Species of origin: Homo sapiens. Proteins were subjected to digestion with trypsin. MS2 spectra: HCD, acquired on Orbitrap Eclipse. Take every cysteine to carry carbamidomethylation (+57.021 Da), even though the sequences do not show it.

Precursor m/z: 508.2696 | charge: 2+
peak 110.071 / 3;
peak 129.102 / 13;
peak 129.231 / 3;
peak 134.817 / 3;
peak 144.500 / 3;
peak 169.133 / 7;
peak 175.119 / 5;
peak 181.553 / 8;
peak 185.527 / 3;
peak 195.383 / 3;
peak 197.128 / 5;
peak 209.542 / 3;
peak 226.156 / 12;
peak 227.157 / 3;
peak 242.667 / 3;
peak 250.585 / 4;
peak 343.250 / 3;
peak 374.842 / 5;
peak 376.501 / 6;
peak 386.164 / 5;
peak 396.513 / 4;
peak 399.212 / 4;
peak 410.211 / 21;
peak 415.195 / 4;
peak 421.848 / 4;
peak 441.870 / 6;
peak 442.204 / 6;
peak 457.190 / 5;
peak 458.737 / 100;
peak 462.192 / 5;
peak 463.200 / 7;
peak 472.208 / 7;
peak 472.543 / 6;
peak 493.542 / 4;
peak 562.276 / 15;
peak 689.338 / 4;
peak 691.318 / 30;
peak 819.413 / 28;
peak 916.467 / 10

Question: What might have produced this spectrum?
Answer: VPKEYHSR (0.99)

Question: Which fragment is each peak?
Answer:
458.737,y(7)++
691.318,y(5)
819.413,y(6)
410.211,y(6)++
562.276,y(4)
226.156,internal PK
916.467,y(7)
169.133,a(2)
175.119,y(1)
197.128,b(2)
399.212,y(3)
227.157,internal PK 13C
110.071,imm H

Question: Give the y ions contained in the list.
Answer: y1, y3, y4, y5, y6 and y7.

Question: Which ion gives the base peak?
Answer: m/z 458.737 corresponds to y(7)++, i.e. the last 7 residues (PKEYHSR), charge 2+.

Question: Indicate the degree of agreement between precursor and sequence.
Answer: Calc. m/z 508.2696, error 0.0 ppm.

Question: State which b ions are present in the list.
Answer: b2.